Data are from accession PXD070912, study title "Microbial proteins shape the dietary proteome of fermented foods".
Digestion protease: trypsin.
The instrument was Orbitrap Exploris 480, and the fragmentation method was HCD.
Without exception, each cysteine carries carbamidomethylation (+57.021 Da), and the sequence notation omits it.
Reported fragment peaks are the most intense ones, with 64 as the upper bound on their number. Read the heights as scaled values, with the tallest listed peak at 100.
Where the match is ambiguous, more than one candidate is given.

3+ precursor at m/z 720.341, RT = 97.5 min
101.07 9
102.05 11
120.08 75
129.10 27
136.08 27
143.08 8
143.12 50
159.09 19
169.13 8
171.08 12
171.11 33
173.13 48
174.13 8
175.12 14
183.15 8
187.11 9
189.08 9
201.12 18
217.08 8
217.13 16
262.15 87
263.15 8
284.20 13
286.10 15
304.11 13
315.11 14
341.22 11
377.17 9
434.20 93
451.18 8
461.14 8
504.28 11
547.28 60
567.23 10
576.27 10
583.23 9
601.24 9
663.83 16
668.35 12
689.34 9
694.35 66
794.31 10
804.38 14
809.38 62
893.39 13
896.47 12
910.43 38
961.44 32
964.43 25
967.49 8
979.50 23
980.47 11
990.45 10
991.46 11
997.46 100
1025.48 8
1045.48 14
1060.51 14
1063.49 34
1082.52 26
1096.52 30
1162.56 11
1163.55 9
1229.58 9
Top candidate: GILGYTEDDVVSTDFIGDSR
Est. probability: 99%
Modified residues: none
Chemical formula: C93H143N23O36
Intensity explained: 66%
Bond coverage: 15 of 19
Order taken from the database: G1-I2, T6-D9
Peak annotations: 102.05 immonium E | 120.08 immonium F | 136.08 immonium Y | 143.12 a2 | 171.08 internal-ST-H2O | 171.11 b2 | 175.12 y1 | 187.11 internal-VS | 189.08 internal-ST | 262.15 y2 | 284.20 b3 | 286.10 internal-STD-H2O | 304.11 internal-STD | 341.22 b4 | 377.17 y3 | 434.20 y4 | 504.28 b5 | 547.28 y5 | 694.35 y6 | 809.38 y7 | 893.39 y8-NH3 | 910.43 y8 | 964.43 b9 | 997.46 y9 | 1045.48 b10-H2O | 1063.49 b10 | 1096.52 y10 | 1162.56 b11